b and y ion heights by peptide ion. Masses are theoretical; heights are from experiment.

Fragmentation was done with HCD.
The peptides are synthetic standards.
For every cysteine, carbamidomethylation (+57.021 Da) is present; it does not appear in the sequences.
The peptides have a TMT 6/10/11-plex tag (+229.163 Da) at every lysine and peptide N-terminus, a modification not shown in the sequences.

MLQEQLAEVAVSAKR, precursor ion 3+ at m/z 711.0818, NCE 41
175.119	58	y1
266.692	2	y2^2
302.211	3	y3^2
345.727	5	y4^2
361.211	90	b1
395.261	7	y5^2
474.295	81	b2
480.314	34	y7^2
532.377	5	y2
544.835	8	y8^2
580.353	12	y9^2
602.353	95	b3
636.896	9	y10^2
690.446	35	y4
700.925	11	y11^2
731.396	80	b4
765.446	10	y12^2
789.514	26	y5
829.475	9	y13^2
859.455	100	b5
860.552	31	y6
886.017	7	y14^2
959.620	36	y7
972.539	28	b6
979.063	12	b14^2
1043.576	17	b7
1088.662	30	y8
1159.700	38	y9
1172.618	23	b8
1271.687	4	b9
1272.784	18	y10
1342.724	4	b10
1400.842	8	y11
1441.792	2	b11
1529.885	9	y12
1657.943	1	y13

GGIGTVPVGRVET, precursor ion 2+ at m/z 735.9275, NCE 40
120.066	7	y1
249.108	2	y2
287.192	16	b1
344.213	40	b2
348.177	2	y3
457.297	22	b3
504.278	4	y4
514.319	24	b4
561.299	8	y5
562.343	44	b10^2
611.877	4	b11^2
615.366	95	b5
660.367	2	y6
676.398	21	b12^2
714.435	100	b6
757.420	32	y7
811.488	2	b7
856.489	8	y8
910.556	13	b8
957.536	4	y9
967.577	5	b9
1014.558	17	y10
1127.642	2	y11
1184.663	4	y12

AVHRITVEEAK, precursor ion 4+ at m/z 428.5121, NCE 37
224.160	4	y2^2
231.817	4	b4^3
269.511	2	b5^3
301.207	7	b1
303.194	8	b6^3
347.222	24	b4^2
376.276	100	y1
400.276	6	b2
403.764	8	b5^2
447.313	62	y2
454.287	54	b6^2
503.822	27	b7^2
537.335	4	b3
568.343	53	b8^2
576.355	17	y3
632.864	17	b9^2
705.398	2	y4
907.568	1	b6

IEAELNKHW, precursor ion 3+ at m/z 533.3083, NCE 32
205.097	4	y1
342.156	18	y2
343.254	3	b1
350.211	2	y3^2
407.232	4	y4^2
463.774	9	y5^2
472.297	13	b2
528.295	2	y6^2
543.334	10	b3
563.814	2	y7^2
628.884	100	b7^2
672.377	37	b4
697.414	19	b8^2
699.414	4	y3
785.461	11	b5
813.457	6	y4
899.504	6	b6
926.541	1	y5

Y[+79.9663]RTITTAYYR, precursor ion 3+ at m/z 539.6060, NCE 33
175.119	91	y1
315.154	34	b2^2
337.169	3	y5^2
338.182	12	y2
365.678	14	b3^2
387.693	4	y6^2
422.220	18	b4^2
472.744	8	b5^2
501.246	30	y3
523.268	11	b6^2
558.786	57	b7^2
572.283	42	y4
572.809	2	y9^2
629.301	4	b2
640.318	100	b8^2
673.330	48	y5
721.850	45	b9^2
730.349	76	b3
774.378	47	y6
887.462	13	y7
988.510	9	y8

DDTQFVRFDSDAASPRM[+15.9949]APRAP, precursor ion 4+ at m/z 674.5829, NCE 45
116.071	32	y1
187.108	13	y2
343.209	3	y3
345.197	15	b1
440.262	18	y4
456.248	3	y8^2
460.224	43	b2
511.299	24	y5
546.288	9	b7^2
561.272	21	b3
570.801	4	y11^2
677.335	34	b9^2
679.999	6	b16^3
689.330	44	b4
720.852	6	b10^2
729.344	4	y14^2
778.365	100	b11^2
813.883	26	b12^2
836.399	21	b5
849.402	12	b13^2
892.918	8	b14^2
935.467	9	b6

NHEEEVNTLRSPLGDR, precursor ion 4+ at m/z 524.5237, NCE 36
175.119	68	y1
241.140	60	b2^2
279.156	4	y5^2
290.146	1	y2
305.661	66	b3^2
344.213	59	b1
347.167	10	y3
370.182	60	b4^2
400.722	4	y7^2
434.704	56	b5^2
457.264	13	y8^2
460.251	7	y4
481.272	91	b2
484.238	9	b6^2
484.586	6	b10^3
507.788	26	y9^2
513.597	2	b11^3
541.259	8	b7^2
557.304	22	y5
564.810	81	y10^2
584.627	4	y15^3
591.783	3	b8^2
610.315	13	b3
614.344	77	y11^2
644.336	25	y6
678.865	77	y12^2
726.376	3	b10^2
739.357	10	b4
743.386	100	y13^2
769.892	2	b11^2
807.908	33	y14^2
868.400	10	b5
967.468	3	b6

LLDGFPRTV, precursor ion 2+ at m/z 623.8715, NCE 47
118.086	4	y1
219.134	9	y2
343.254	92	b1
375.235	3	y3
456.338	42	b2
472.288	24	y4
514.808	3	b7^2
571.365	65	b3
619.356	4	y5
628.387	51	b4
676.378	100	y6
775.455	15	b5
791.405	20	y7
872.508	2	b6
904.489	6	y8

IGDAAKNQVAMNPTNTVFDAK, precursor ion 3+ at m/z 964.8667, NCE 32
343.254	19	b1
376.276	27	y1
400.276	3	b2
447.313	100	y2
507.821	9	b6^2
515.303	51	b3
562.340	27	y3
564.843	10	b7^2
586.340	5	b4
611.337	10	y9^2
628.872	45	b8^2
657.377	5	b5
668.359	2	y10^2
678.406	51	b9^2
709.408	55	y4
713.925	63	b10^2
779.445	29	b11^2
808.477	18	y5
836.466	73	b12^2
884.993	2	b13^2
909.524	13	y6
935.516	7	b14^2
992.538	6	b15^2
1014.635	3	b6
1023.567	11	y7
1043.062	4	b16^2
1092.596	3	b17^2
1124.615	5	y8
1128.678	2	b7
1166.130	1	b18^2
1189.649	3	y18^2
1221.668	23	y9
1256.736	3	b8
1335.711	6	y10
1355.805	2	b9
1426.842	2	b10
1466.751	1	y11
1557.882	1	b11

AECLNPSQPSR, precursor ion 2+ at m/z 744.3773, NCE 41
175.119	50	y1
262.151	4	y2
301.207	34	b1
359.204	40	y3
430.250	45	b2
487.262	9	y4
574.294	5	y5
590.281	73	b3
671.347	48	y6
703.365	46	b4
785.390	19	y7
817.408	100	b5
898.474	12	y8
914.460	5	b6
1001.492	12	b7
1058.505	23	y9
1129.551	8	b8
1187.547	16	y10

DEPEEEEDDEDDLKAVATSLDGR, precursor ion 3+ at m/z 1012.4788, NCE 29
175.119	9	y1
232.140	100	y2
345.197	27	b1
474.240	47	b2
547.283	5	y5
623.869	8	y10^2
648.331	8	y6
680.411	66	y11^2
700.335	9	b4
719.368	13	y7
737.925	42	y12^2
795.438	9	y13^2
818.437	9	y8
829.378	12	b5
859.960	35	y14^2
889.474	17	y9
917.473	30	y15^2
958.420	11	b6
974.987	6	y16^2
1039.508	7	y17^2
1073.981	21	b14^2
1087.463	6	b7
1104.029	6	y18^2
1109.500	18	b15^2
1159.034	19	b16^2
1168.551	7	y19^2
1194.553	13	b17^2
1202.490	26	b8
1281.598	28	y21^2
1317.517	20	b9
1346.120	7	y22^2
1359.816	3	y11
1402.648	58	b21^2
1431.159	12	b22^2
1446.559	5	b10
1676.613	19	b12